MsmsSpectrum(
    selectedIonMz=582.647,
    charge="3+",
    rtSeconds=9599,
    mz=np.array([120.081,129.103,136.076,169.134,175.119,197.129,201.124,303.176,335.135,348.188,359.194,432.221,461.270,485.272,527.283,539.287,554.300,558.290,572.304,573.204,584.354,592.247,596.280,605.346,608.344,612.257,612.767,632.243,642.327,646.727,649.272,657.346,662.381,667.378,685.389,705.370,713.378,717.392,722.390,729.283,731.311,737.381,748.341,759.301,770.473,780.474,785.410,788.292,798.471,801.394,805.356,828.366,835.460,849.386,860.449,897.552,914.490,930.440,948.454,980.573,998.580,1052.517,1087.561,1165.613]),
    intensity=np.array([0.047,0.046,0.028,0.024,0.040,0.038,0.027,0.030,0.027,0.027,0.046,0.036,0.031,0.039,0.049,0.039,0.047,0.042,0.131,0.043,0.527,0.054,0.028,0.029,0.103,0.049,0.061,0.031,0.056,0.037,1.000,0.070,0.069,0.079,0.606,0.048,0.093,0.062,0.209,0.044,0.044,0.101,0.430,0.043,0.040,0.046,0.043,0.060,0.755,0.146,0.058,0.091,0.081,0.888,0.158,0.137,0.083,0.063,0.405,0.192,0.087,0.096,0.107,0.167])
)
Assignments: 175.119 y1, 303.176 y2, 432.221 y3, 592.247 y4, 649.272 y5, 748.341 y6, 849.386 y7, 948.454 y8, 485.272 b5, 572.304 b6, 685.389 b7, 798.471 b8, 897.552 b9, 998.580 b10, 722.390 b14++, 632.243 y5-NH3, 731.311 y6-NH3, 930.440 y8-H2O, 554.300 b6-H2O, 667.378 b7-H2O, 980.573 b10-H2O, 713.378 b14-H2O++, 770.473 a8, 201.124 internal-SL
Potential peptides: {"KGDLASLIVTVGC[Carbamidomethyl]EQR": "near certain"}
Mods: carbamidomethylation on C13
Formula: C73H128N22O25S
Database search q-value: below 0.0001
Measured neutral mass: 1744.919 Da

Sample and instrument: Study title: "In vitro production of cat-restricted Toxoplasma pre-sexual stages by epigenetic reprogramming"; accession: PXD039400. Species in the dataset: Homo sapiens and Toxoplasma gondii RH. The sample: strain: RH AP2XII-1 mAID / AP2XI-2 mAID; material: infected human foreskin fibroblast cells; genotype: AP2XII-1 and AP2XI-2 conditional double knockdown (auxin-inducible degron); treatment: indole-3-acetic acid (AP2 depletion); time: 48 h; medium: DMEM with 10% fetal bovine serum. Proteins were cut into peptides with trypsin. Tandem mass spectra were obtained on Q Exactive HF.